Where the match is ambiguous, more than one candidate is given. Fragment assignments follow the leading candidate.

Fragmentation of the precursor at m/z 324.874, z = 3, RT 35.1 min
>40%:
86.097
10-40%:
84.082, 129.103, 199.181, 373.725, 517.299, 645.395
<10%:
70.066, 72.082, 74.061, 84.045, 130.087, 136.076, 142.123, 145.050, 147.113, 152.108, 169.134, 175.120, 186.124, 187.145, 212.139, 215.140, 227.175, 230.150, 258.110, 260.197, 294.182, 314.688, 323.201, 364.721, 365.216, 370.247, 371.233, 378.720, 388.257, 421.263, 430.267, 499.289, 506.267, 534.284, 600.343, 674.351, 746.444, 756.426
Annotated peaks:
74.061 y1 2+
84.045 imm E-H2O
84.082 imm K-NH3
86.097 imm L/I
129.103 y1-H2O
130.087 y1-NH3
147.113 y1
187.145 int(LT-CO)
199.181 a2
212.139 int(TK-H2O)
215.140 int(LT)
227.175 b2
230.150 int(TK)
258.110 int(EQ)
260.197 y2
314.688 y5-NH3 2+
323.201 y5 2+
364.721 y6-H2O 2+
370.247 y3-H2O
371.233 y3-NH3
373.725 y6 2+
388.257 y3
421.263 y7-H2O 2+
430.267 y7 2+
499.289 y4-H2O
517.299 y4
645.395 y5
746.444 y6
Suggested sequence: LLTKEQLK (99%)
Modifications: none
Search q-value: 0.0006
From protein: Serpin H1 (SERPINH1, P50454)
Location: 284-291
Species: Homo sapiens
Precursor neutral mass: 971.600 Da
Order not fixed by the main ion series: none

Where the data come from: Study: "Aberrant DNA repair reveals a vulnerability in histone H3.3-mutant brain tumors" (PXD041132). Derived from Homo sapiens. Conditions of this sample: strain: U2OS; material: cells (histone gel bands from total extract). The sample was digested using trypsin. Spectra were recorded on Q Exactive HF using HCD fragmentation.